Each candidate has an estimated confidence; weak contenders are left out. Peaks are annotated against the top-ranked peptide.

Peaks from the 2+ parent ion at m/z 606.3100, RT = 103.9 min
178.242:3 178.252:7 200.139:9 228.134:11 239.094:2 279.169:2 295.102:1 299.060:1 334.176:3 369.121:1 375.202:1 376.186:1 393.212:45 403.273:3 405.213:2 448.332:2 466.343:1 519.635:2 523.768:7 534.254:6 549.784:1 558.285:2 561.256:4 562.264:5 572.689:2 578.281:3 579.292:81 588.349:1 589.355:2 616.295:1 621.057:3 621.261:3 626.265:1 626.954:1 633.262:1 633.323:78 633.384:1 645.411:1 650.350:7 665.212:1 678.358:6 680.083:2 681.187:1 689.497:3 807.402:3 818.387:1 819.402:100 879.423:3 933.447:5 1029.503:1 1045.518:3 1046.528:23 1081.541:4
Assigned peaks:
y2 +LF	279.169
y3 +N	393.212
y4 +W	579.292
y5 +V	678.358
y6 +E	807.402
b3 +IYQ	405.213
b4 +E	534.254
b5 +V	633.323
b6 +W	819.402
b7 +N	933.447
b8 +L	1046.528
y3-H2O	375.202
y3-NH3	376.186
y4-NH3	562.264
b5-NH3	616.295
b8-NH3	1029.503
internal NL-CO	200.139
internal NL	228.134
Ranking: {"IYQEVWNLF": "firm"}
Modified residues: none | Elemental formula: C60H82N12O15 | Mass error: +2.6 ppm | Backbone bonds with an ion: 6 of 8 | Protein: Phosphatidylinositol 4-kinase alpha (PI4KA, P42356) | Residues: 671-679 | Precursor neutral mass: 1210.605 Da

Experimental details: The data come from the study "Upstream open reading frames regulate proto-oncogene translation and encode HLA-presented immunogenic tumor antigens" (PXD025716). The sample was sourced from Homo sapiens. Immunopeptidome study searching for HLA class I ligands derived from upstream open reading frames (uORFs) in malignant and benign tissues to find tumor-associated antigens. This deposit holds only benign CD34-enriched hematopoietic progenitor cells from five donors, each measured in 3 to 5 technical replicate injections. The sample: material: CD34-enriched hematopoietic progenitor cells from mobilized blood; clinical group: benign (no hematological malignancy); extract: HLA class I peptides (W6/32 immunoaffinity); method: nano-LC-MS/MS, Orbitrap Fusion Lumos, CID, positive. These are peptides measured without any protease digest. Fragmentation was done with CID.